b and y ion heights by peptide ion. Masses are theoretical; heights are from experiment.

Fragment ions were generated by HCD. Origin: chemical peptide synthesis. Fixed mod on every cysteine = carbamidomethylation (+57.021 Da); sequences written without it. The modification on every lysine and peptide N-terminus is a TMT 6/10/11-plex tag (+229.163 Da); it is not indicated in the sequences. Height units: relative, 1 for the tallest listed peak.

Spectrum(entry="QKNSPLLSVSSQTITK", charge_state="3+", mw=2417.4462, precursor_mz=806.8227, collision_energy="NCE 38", peaks=[(358.229,0.06,"b1"),(376.276,0.35,"y1"),(415.268,0.10,"b3++"),(458.784,0.37,"b4++"),(477.323,0.63,"y2"),(507.311,0.09,"b5++"),(563.853,1.00,"b6++"),(590.407,0.30,"y3"),(620.395,0.71,"b7++"),(663.911,0.68,"b8++"),(691.455,0.35,"y4"),(713.445,0.13,"b9++"),(715.487,0.03,"b2"),(756.961,0.17,"b10++"),(795.469,0.02,"y13++"),(800.477,0.04,"b11++"),(819.514,0.09,"y5"),(829.530,0.06,"b3"),(864.506,0.04,"b12++"),(906.546,0.19,"y6"),(915.030,0.02,"b13++"),(916.562,0.08,"b4"),(993.578,0.23,"y7"),(1092.646,0.05,"y8"),(1126.698,0.06,"b6"),(1179.678,0.07,"y9"),(1239.782,0.04,"b7"),(1292.762,0.03,"y10"),(1326.815,0.02,"b8"),(1502.899,0.01,"y12")])

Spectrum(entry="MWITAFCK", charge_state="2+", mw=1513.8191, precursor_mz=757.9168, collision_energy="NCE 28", peaks=[(361.211,1.00,"b1"),(376.276,0.27,"y1"),(536.306,0.33,"y2"),(547.290,0.77,"b2"),(577.815,0.05,"y7++"),(660.374,0.79,"b3"),(683.375,0.52,"y3"),(754.412,0.43,"y4"),(761.422,0.39,"b4"),(832.459,0.34,"b5"),(855.460,0.86,"y5"),(968.544,0.40,"y6"),(979.527,0.16,"b6"),(1139.558,0.08,"b7"),(1154.623,0.43,"y7")])

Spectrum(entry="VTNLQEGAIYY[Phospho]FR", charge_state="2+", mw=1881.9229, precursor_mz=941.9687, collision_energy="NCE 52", peaks=[(175.119,0.86,"y1"),(322.187,0.20,"y2"),(329.239,1.00,"b1"),(430.286,0.50,"b2"),(544.329,0.92,"b3"),(565.217,0.04,"y3"),(657.413,0.28,"b4"),(728.280,0.04,"y4"),(785.472,0.11,"b5"),(914.514,0.05,"b6"),(969.423,0.03,"y7"),(971.536,0.08,"b7")])

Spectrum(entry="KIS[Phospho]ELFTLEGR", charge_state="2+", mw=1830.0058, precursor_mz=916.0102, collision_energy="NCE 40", peaks=[(175.119,0.51,"y1"),(232.140,1.00,"y2"),(361.183,0.13,"y3"),(474.267,0.12,"y4"),(575.315,0.19,"y5"),(587.428,0.76,"b1"),(700.512,0.15,"b2"),(722.383,0.15,"y6"),(835.467,0.38,"y7"),(964.510,0.09,"y8")])

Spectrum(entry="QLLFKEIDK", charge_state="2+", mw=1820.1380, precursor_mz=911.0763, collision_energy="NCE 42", peaks=[(358.229,1.00,"b1"),(376.276,0.98,"y1"),(471.313,0.79,"b2"),(491.303,0.16,"y2"),(545.847,0.05,"y5++"),(584.397,0.55,"b3"),(604.387,0.13,"y3"),(609.387,0.04,"b6++"),(723.442,0.03,"b8++"),(731.465,0.23,"b4"),(732.466,0.13,"y8++"),(733.429,0.21,"y4"),(1088.723,0.15,"b5"),(1090.687,0.09,"y5"),(1217.766,0.14,"b6"),(1237.756,0.08,"y6"),(1445.877,0.12,"b8"),(1463.924,0.08,"y8")])

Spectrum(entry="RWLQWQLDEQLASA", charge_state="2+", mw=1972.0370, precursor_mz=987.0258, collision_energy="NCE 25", peaks=[(177.087,0.03,"y2"),(361.208,0.01,"y4"),(386.271,0.02,"b1"),(618.309,0.03,"y6"),(620.861,0.02,"b7++"),(678.375,0.41,"b8++"),(685.435,0.04,"b3"),(742.896,0.10,"b9++"),(806.925,0.47,"b10++"),(813.493,0.07,"b4"),(863.467,0.74,"b11++"),(898.986,1.00,"b12++"),(942.502,0.51,"b13++"),(999.573,0.05,"b5"),(1127.631,0.04,"b6"),(1240.715,0.04,"b7"),(1355.742,0.06,"b8"),(1484.785,0.02,"b9"),(1612.843,0.02,"b10")])

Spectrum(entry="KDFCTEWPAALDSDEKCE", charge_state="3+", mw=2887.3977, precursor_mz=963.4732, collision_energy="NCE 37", peaks=[(294.218,0.02,"b1++"),(308.091,0.03,"y2"),(351.731,0.35,"b2++"),(425.265,0.05,"b3++"),(505.281,0.17,"b4++"),(555.805,0.23,"b5++"),(587.428,0.07,"b1"),(620.326,1.00,"b6++"),(665.349,0.16,"y3"),(702.455,0.14,"b2"),(713.365,0.25,"b7++"),(732.348,0.03,"y11++"),(761.892,0.05,"b8++"),(794.392,0.19,"y4"),(797.410,0.07,"b9++"),(832.929,0.02,"b10++"),(849.523,0.03,"b3"),(909.419,0.05,"y5"),(996.451,0.19,"y6"),(1009.554,0.03,"b4"),(1110.602,0.03,"b5"),(1111.478,0.16,"y7"),(1224.562,0.10,"y8"),(1239.644,0.18,"b6"),(1295.599,0.09,"y9"),(1366.636,0.06,"y10"),(1425.724,0.04,"b7"),(1463.689,0.12,"y11")])

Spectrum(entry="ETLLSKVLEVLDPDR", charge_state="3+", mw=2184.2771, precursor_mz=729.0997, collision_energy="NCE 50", peaks=[(175.119,1.00,"y1"),(290.146,0.06,"y2"),(359.213,0.23,"b1"),(387.199,0.92,"y3"),(460.260,0.26,"b2"),(565.863,0.13,"b6++"),(573.345,0.24,"b3"),(615.397,0.07,"b7++"),(671.939,0.04,"b8++"),(686.429,0.15,"b4"),(736.460,0.03,"b9++"),(773.461,0.08,"b5")])

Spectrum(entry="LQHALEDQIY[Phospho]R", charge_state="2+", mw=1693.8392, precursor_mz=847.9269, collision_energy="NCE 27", peaks=[(175.119,0.30,"y1"),(343.254,0.53,"b1"),(418.149,0.11,"y2"),(471.313,0.54,"b2"),(582.814,0.13,"b8++"),(608.372,0.28,"b3"),(639.356,0.07,"b9++"),(659.291,0.73,"y4"),(679.409,0.25,"b4"),(774.318,0.30,"y5"),(792.493,0.17,"b5"),(903.361,0.14,"y6"),(921.536,0.30,"b6"),(1016.445,0.19,"y7"),(1036.562,1.00,"b7"),(1087.482,0.27,"y8"),(1224.541,0.30,"y9"),(1277.705,0.09,"b9"),(1520.735,0.11,"b10")])

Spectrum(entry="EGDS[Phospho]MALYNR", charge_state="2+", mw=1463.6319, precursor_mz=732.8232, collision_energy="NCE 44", peaks=[(175.119,1.00,"y1"),(289.162,0.21,"y2"),(359.213,0.37,"b1"),(416.234,0.18,"b2"),(452.225,0.21,"y3"),(531.261,0.69,"b3"),(565.309,0.16,"y4"),(636.346,0.11,"y5"),(767.387,0.11,"y6"),(900.337,0.04,"b6")])